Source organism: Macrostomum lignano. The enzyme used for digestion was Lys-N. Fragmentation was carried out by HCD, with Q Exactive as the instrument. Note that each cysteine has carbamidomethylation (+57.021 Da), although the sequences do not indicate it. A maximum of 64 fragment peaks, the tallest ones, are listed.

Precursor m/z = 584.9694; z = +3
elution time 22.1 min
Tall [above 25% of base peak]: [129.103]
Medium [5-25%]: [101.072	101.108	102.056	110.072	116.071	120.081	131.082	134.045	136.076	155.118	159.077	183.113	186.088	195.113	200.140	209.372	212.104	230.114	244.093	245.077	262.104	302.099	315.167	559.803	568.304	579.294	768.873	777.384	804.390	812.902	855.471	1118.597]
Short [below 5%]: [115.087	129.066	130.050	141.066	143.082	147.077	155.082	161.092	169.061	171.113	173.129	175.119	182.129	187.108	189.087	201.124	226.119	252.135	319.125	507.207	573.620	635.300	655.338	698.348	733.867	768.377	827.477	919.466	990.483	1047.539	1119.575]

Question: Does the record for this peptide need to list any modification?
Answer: No, none.

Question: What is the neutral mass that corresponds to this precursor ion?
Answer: With 1.00728 as the proton mass, (m/z − 1.00728) × 3 = 1751.886 Da.

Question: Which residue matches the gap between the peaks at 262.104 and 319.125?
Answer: The step is 57.021; glycine (G) has residue mass 57.021 and matches it.

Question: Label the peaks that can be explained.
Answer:
imm Q	101.072
a1	101.108
imm E	102.056
imm F	120.081
y1	134.045
b2-H2O	182.129
b2-NH3	183.113
b2	200.140
int(ASA-H2O)	212.104
int(ASA)	230.114
y2-H2O	244.093
y2-NH3	245.077
y2	262.104
y3-NH3	302.099
y3	319.125
y5	507.207
b11(2+)	559.803
prec-NH3(3+)	579.294
y6	635.300
y13(2+)	698.348
y14(2+)	733.867
y15-H2O(2+)	768.377
y15-NH3(2+)	768.873
y15(2+)	777.384
y16-NH3(2+)	804.390
y16(2+)	812.902
b11	1118.597

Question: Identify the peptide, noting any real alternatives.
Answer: KASAASFREGLKSTGQD 0.99

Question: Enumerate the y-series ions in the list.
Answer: y1, y2, y3, y5, y6, y13, y14, y15 and y16.